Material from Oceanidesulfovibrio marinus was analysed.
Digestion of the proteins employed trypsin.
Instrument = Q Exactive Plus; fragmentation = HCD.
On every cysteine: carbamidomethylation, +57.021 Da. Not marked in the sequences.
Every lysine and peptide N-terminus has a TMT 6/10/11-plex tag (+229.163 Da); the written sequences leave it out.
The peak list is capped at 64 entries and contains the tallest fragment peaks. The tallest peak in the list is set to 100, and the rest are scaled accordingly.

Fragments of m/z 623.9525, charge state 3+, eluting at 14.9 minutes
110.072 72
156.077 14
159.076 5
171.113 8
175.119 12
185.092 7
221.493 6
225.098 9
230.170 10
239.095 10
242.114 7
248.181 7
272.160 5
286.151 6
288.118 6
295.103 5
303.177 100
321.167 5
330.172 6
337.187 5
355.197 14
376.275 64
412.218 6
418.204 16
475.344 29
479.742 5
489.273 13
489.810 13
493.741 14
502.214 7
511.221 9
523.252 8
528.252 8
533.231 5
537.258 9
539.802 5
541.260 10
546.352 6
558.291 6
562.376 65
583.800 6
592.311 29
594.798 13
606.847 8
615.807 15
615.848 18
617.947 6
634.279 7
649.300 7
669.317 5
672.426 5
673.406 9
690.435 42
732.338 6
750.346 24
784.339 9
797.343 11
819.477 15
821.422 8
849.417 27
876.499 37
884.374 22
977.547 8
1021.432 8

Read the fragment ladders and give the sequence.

The precursor ion (m/z 623.9525, charge 3+) has a neutral mass of 1868.836 Da.

For the y series, read from the C-terminus and start from water plus a proton (19.018):
y1 175.119: +156.101 = R
y2 303.177: +128.058 = Q
y3 418.204: +115.027 = D
y4 533.231: +115.027 = a mass that would fit D
y5 634.279: +101.048 = T
y6 797.343: +163.064 = Y
y7 884.374: +87.031 = S
y8 1021.432: +137.058 = H
Taking the last y ion from MH+ leaves 848.41 = an open gap

b ladder (N-terminus first), start = proton (1.007):
b ion 489.273: +488.266 = a gap that may be C(+57.02) + V, or M + Q, after taking off the terminal +229.16 (this step gives no order)
b ion 649.300: +160.027 = C(+57.02)
b ion 750.346: +101.046 = T
b ion 849.417: +99.071 = V

Combined: [gap 488.266]CTVHSYT[gap 115.027]DQR. These steps give only the mass of each gap.

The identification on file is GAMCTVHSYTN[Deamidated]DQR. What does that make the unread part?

The gap of 488.266 is [TMT6plex]-GAM, calculated 488.262.
The gap of 115.027 is N[Deamidated], calculated 115.027.
Peptide mass: 1868.835 Da (calculated).

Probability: 99%
Labelled peaks:
  175.119 y1
  303.177 y2
  418.204 y3
  533.231 y4
  634.279 y5
  797.343 y6
  884.374 y7
  1021.432 y8
  511.221 y8++
  489.273 b3
  649.300 b4
  750.346 b5
  849.417 b6
  493.741 b7++
  537.258 b8++
  669.317 b10++
  784.339 b12++
  286.151 y2-NH3
  502.214 y8-H2O++
  732.338 b5-H2O
  528.252 b8-H2O++
  821.422 a6
  617.947 prec-H2O+++
  225.098 int(HS)
  110.072 immonium H
  230.170 cleaved tag